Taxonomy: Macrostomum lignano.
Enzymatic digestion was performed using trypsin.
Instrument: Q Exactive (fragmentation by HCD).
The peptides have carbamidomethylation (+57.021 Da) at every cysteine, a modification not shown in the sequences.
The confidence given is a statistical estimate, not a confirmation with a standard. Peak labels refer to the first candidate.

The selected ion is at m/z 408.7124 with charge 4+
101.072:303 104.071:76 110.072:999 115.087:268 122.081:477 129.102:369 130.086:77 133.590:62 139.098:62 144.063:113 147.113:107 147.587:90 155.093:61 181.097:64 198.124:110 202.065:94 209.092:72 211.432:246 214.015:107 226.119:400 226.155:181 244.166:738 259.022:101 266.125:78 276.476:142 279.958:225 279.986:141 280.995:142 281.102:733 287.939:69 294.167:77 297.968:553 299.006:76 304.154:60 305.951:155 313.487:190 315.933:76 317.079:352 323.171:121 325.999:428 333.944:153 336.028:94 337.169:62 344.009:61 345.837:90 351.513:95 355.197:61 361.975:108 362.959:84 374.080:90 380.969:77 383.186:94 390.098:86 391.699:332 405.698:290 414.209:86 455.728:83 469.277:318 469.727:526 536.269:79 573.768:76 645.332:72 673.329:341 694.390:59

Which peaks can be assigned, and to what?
[(101.07, "imm(Q)"), (110.07, "imm(H)"), (129.10, "y(1)-H2O"), (130.09, "y(1)-NH3"), (147.11, "y(1)"), (147.59, "b(2)++"), (226.16, "y(2)-H2O"), (244.17, "y(2)"), (294.17, "b(2)"), (313.49, "b(7)+++"), (323.17, "internal PQP"), (337.17, "b(5)++"), (345.84, "b(8)+++"), (355.20, "y(3)-NH3"), (405.70, "b(6)++"), (469.28, "y(4)"), (469.73, "b(7)++"), (536.27, "b(4)"), (573.77, "b(9)-NH3++"), (645.33, "a(5)"), (673.33, "b(5)"), (694.39, "y(6)")]

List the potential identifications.
RHQNHHQPQPQPK
Est. probability: 0.99